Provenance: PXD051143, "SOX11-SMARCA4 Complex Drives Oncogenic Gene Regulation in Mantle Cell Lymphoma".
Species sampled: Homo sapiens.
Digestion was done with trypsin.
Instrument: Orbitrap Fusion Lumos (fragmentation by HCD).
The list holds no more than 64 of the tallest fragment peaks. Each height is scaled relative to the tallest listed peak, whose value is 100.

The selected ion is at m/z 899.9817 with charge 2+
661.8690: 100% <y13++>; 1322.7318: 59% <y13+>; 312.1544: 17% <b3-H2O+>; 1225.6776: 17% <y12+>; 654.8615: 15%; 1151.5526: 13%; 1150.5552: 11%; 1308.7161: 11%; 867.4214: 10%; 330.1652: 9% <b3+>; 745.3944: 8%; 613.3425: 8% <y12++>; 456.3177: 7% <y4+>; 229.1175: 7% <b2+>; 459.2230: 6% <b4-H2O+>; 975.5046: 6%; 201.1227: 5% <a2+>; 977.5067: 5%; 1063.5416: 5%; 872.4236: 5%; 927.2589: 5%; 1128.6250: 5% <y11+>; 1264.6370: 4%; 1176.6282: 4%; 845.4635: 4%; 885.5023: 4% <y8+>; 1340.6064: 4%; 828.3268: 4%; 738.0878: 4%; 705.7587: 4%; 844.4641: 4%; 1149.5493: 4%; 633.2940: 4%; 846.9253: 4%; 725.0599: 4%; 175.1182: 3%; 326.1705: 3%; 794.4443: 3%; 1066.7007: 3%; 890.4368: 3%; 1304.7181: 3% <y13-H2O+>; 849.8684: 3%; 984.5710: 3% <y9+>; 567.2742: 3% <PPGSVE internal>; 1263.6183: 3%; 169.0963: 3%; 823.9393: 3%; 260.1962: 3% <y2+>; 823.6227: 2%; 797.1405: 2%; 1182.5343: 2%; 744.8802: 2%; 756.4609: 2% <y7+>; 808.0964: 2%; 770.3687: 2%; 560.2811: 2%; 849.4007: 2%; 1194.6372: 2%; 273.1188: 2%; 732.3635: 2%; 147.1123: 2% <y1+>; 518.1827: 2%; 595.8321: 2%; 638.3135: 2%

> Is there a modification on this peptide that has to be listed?
Negative.

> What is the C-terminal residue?
Lysine, K.

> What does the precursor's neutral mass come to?
It comes to 1797.949 Da, via (m/z − 1.00728) × 2.

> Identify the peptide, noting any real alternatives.
1. DITFPPGSVEATQPVLK: secure

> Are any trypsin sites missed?
Zero missed sites.

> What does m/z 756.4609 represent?
That's y7+ at m/z 756.4609, in other words the last 7 residues (ATQPVLK), charge 1+.